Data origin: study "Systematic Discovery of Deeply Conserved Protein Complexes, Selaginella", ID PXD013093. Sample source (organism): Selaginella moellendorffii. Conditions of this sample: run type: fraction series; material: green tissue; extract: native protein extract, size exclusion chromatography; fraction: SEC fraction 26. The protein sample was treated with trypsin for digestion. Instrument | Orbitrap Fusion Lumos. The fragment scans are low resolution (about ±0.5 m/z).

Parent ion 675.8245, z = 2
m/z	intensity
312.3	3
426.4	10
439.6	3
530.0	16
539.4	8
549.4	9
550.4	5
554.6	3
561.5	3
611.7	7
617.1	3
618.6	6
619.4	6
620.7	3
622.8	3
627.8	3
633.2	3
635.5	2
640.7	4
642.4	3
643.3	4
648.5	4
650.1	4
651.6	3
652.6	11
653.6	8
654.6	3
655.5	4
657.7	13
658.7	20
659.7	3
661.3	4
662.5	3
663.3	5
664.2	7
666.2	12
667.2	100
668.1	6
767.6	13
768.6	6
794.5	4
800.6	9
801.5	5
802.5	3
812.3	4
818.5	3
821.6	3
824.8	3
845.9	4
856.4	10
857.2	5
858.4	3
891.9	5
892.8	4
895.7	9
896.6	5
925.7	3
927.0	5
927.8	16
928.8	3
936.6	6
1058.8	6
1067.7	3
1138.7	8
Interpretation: EYYQDLINHR, probability 99%
Elemental formula: C60H87N17O19
Theoretical neutral mass: 1349.6364 Da
Mass error: -1.5 ppm
Backbone bonds with an ion: 7 of 9
Fragment assignments: y2 at 312.3 | y3 at 426.4 | y8++ at 530.0 | y4 at 539.4 | y5 at 652.6 | prec-H2O++ at 667.2 | y6 at 767.6 | y6 13C at 768.6 | b6-H2O at 794.5 | y7 at 895.7 | y7 13C at 896.6 | b7 at 925.7 | y8 at 1058.8